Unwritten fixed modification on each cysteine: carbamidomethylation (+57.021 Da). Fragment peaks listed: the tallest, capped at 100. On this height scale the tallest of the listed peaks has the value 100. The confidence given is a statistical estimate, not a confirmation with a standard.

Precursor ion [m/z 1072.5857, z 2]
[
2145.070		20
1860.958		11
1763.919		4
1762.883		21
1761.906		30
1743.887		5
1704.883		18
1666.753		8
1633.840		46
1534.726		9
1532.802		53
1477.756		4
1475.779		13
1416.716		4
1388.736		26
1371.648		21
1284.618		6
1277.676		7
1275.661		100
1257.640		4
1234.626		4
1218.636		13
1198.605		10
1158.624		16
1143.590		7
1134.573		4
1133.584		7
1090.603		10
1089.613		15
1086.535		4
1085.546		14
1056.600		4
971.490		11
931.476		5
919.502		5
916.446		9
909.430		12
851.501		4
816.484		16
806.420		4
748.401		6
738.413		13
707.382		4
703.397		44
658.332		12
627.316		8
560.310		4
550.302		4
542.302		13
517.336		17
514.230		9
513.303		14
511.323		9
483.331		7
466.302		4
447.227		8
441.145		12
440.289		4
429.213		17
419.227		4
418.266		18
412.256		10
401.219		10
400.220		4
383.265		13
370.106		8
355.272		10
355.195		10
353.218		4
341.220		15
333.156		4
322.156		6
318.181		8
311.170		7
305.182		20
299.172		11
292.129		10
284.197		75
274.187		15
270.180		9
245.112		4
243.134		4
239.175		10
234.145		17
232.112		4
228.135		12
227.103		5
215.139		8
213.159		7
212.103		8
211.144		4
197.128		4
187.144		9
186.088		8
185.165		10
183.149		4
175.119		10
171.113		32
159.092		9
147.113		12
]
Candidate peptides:
#1 AVLVGATGSIGECLLGEVLASK - 99%
Monoisotopic mass: 2143.1559 Da
Mass error: +0.5 ppm
Explained intensity: 55%
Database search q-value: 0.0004
Protein match: Protein HTATIP2 (NEMVEDRAFT_v1g244837, A7SF50)
Protein's organism: Nematostella vectensis
Measured neutral mass: 2143.157 Da
Residues the ladder does not order: A1-V2, E12-L14, G16-E17
Fragment matches:
* 147.113 = y1
* 171.113 = b2
* 185.165 = internal VL-CO
* 213.159 = internal VL
* 228.135 = internal VGA
* 234.145 = y2
* 270.180 = internal LVG
* 284.197 = b3
* 305.182 = y3
* 341.220 = internal LVGA
* 355.272 = a4
* 383.265 = b4
* 418.266 = y4
* 440.289 = b5
* 483.331 = a6
* 511.323 = b6
* 517.336 = y5
* 703.397 = y7
* 738.413 = b9-H2O
* 816.484 = y8
* 851.501 = b10-H2O
* 1218.636 = y11
* 1257.640 = y12-H2O
* 1275.661 = y12
* 1388.736 = y13
* 1475.779 = y14
* 1532.802 = y15
* 1633.840 = y16
* 1704.883 = y17
* 1743.887 = y18-H2O
* 1761.906 = y18
* 1860.958 = y19

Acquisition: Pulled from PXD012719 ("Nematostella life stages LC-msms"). Species: Nematostella vectensis. The digest was prepared with trypsin. Measurements were performed with Q Exactive as the instrument. These are deconvoluted peaks, so an ion of higher charge, the precursor included, can appear at its 1+ m/z.